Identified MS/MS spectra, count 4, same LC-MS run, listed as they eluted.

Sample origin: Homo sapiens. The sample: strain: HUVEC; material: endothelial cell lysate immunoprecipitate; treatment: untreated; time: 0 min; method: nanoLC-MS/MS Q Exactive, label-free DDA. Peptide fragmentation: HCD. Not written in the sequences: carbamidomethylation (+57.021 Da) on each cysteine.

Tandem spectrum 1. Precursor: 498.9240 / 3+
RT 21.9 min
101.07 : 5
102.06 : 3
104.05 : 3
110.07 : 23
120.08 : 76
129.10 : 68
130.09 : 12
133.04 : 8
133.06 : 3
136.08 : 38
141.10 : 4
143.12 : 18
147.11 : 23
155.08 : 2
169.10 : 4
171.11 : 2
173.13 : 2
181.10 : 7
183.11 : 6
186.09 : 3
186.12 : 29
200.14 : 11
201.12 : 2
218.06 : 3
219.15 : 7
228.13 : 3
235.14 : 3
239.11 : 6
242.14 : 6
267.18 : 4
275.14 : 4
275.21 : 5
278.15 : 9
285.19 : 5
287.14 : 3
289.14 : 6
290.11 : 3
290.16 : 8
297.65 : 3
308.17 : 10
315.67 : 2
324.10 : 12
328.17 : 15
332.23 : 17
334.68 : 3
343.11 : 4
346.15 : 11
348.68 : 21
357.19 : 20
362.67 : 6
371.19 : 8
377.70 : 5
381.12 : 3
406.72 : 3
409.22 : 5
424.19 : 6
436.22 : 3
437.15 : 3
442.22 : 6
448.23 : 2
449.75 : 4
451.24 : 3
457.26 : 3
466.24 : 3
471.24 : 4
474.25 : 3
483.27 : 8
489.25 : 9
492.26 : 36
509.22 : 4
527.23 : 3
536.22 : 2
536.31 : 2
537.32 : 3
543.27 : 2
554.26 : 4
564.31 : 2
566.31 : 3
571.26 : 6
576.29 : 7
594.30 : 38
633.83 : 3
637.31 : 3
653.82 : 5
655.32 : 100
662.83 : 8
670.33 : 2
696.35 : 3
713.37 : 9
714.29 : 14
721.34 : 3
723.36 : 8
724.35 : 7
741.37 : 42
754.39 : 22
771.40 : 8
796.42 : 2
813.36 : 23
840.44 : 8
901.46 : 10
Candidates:
  GIHTGQFVYCGKK	0.99
Peak labels: y5 = 655.32; imm(F) = 120.08; y1-H2O = 129.10; b7 = 741.37; b6 = 594.30; imm(Y) = 136.08; y4 = 492.26; internal-GK = 186.12; imm(H) = 110.07; y1 = 147.11; y6 = 754.39; a2 = 143.12; y3 = 332.23; y5++ = 328.17; y1-NH3 = 130.09; internal-YC = 324.10; internal-CGK = 346.15; b3 = 308.17; y7 = 901.46; a7 = 713.37; b8 = 840.44; b7-H2O = 723.36; imm(C(cam)) = 133.04; y11++ = 662.83; b3-H2O = 290.16; b7++ = 371.19; b7-NH3 = 724.35; b6-H2O = 576.29; internal-HT = 239.11; y11+++ = 442.22; internal-HTGQ = 424.19; b7-NH3++ = 362.67; b6-NH3++ = 289.14; b4 = 409.22; y2 = 275.21; y6++ = 377.70; imm(Q) = 101.07; y11-H2O++ = 653.82; internal-YCGK = 509.22; b5 = 466.24; internal-CG = 218.06; internal-GQ = 186.09; a6 = 566.31; y7++ = 451.24; internal-TGQ = 287.14; y4-H2O = 474.25; b6++ = 297.65; b5-H2O = 448.23; b2 = 171.11

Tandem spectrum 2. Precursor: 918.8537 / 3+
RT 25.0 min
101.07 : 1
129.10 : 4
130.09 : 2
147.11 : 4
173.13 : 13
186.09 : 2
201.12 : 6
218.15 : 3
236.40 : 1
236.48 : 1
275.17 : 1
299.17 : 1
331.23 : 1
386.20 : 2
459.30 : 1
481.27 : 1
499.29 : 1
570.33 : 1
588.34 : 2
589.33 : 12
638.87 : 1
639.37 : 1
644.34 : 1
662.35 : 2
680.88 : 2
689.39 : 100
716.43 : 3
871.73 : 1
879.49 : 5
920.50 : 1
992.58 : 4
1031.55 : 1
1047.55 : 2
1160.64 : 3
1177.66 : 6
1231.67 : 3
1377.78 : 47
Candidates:
  PGAFKTRKGMFRTVGQLYKEQLAK	0.90
Peak labels: parent++ = 1377.78; y10++ = 589.33; y2-NH3 = 201.12; y10 = 1177.66; y7 = 879.49; y1 = 147.11; y1-H2O = 129.10; y8 = 992.58; y10-NH3 = 1160.64; y2 = 218.15; y6 = 716.43; internal-GQ = 186.09; internal-KEQ = 386.20; y5 = 588.34; y1-NH3 = 130.09; internal-KEQL = 499.29; imm(Q) = 101.07; y4 = 459.30; y11++ isotope = 639.37; y5-H2O = 570.33; internal-GQL = 299.17; y3 = 331.23; y11++ = 638.87

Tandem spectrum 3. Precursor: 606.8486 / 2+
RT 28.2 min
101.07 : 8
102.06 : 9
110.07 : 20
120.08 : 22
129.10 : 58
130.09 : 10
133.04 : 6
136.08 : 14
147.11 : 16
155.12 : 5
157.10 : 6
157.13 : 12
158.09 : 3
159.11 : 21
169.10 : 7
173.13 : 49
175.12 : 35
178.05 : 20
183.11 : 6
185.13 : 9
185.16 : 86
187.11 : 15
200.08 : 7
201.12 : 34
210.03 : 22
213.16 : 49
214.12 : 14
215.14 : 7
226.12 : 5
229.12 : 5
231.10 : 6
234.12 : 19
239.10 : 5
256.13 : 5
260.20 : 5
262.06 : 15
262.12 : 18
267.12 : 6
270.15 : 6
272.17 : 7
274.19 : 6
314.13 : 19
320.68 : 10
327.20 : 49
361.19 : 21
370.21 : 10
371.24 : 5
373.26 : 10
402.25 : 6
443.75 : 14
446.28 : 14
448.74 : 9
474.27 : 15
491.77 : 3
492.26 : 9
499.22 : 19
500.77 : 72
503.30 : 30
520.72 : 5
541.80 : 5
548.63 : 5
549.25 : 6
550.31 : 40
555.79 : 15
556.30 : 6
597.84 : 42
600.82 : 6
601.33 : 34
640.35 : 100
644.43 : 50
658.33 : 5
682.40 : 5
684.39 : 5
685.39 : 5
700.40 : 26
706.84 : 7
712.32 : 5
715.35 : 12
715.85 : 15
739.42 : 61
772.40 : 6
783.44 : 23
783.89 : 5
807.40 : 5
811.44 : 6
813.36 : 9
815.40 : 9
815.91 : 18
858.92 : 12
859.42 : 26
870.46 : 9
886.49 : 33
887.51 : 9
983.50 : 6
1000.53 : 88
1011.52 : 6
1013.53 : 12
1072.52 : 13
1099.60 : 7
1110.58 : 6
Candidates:
  IVNFVHTNLR	0.99
Peak labels: y5 = 640.35; y8 = 1000.53; a2 = 185.16; y8++ = 500.77; y6 = 739.42; b2 = 213.16; b3 = 327.20; parent-H2O++ = 597.84; y9++ = 550.31; y1 = 175.12; y7 = 886.49; y4 = 503.30; imm(F) = 120.08; internal-VNF = 361.19; imm(H) = 110.07; internal-NF-CO = 234.12; internal-NF = 262.12; b4 = 474.27; a4 = 446.28; internal-VN = 214.12; y7++ = 443.75; y5++ = 320.68; y6++ = 370.21; y8-NH3++ = 492.26; y9 = 1099.60; y3 = 402.25; y8-NH3 = 983.50; y1-NH3 = 158.09; y8-H2O++ = 491.77

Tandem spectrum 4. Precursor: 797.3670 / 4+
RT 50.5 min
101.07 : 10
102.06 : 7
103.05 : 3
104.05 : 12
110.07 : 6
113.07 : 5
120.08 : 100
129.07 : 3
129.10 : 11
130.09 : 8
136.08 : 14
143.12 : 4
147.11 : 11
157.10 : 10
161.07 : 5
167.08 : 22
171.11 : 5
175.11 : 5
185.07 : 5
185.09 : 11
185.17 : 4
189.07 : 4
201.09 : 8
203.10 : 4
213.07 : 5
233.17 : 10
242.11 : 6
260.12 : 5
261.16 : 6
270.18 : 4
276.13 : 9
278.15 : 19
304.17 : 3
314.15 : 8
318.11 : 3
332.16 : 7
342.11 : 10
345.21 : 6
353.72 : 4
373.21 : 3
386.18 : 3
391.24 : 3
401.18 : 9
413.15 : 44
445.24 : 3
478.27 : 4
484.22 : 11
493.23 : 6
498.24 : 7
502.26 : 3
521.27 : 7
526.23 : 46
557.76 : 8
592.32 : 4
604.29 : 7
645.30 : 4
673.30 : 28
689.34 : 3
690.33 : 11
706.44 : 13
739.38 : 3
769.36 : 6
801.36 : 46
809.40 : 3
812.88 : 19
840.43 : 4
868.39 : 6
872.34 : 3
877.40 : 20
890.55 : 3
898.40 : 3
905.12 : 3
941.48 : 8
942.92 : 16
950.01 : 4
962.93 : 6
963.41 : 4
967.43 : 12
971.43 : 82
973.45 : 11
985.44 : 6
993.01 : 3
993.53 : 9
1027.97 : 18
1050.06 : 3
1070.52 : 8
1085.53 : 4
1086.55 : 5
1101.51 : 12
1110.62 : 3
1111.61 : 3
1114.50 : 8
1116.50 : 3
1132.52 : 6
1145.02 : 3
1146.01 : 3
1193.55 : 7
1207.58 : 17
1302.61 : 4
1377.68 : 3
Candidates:
  [Acetyl]-PEALFQPCFLGMESCGIHETTFNSIMK	0.99
Peak labels: imm(F) = 120.08; y17++ = 971.43; y15++ = 877.40; y2 = 278.15; y14++ = 812.88; y18++ = 1027.97; y10 = 1207.58; y16++ = 942.92; b8-H2O = 967.43; y19++ = 1101.51; imm(M) = 104.05; y1-H2O = 129.10; y1 = 147.11; y25+++ = 973.45; internal-TT-H2O = 185.09; imm(Q) = 101.07; internal-LF-CO = 233.17; internal-FQ = 276.13; y8 = 941.48; internal-EA = 201.09; y1-NH3 = 130.09; b9-H2O = 1114.50; y9 = 1070.52; imm(E) = 102.06; y10++ = 604.29; b9 = 1132.52; y13++ = 769.36; imm(H) = 110.07; internal-LF = 261.16; y15-H2O++ = 868.39; b8 = 985.44; internal-LG = 171.11; internal-GM-CO = 161.07; internal-TT-CO = 175.11; internal-GM = 189.07; internal-TT = 203.10; internal-LG-CO = 143.12; y7 = 840.43; y4 = 478.27; y5 = 592.32; b11 = 1302.61; y12 = 1377.68; y3 = 391.24; y12++ = 689.34; internal-GME = 318.11; y6 = 739.38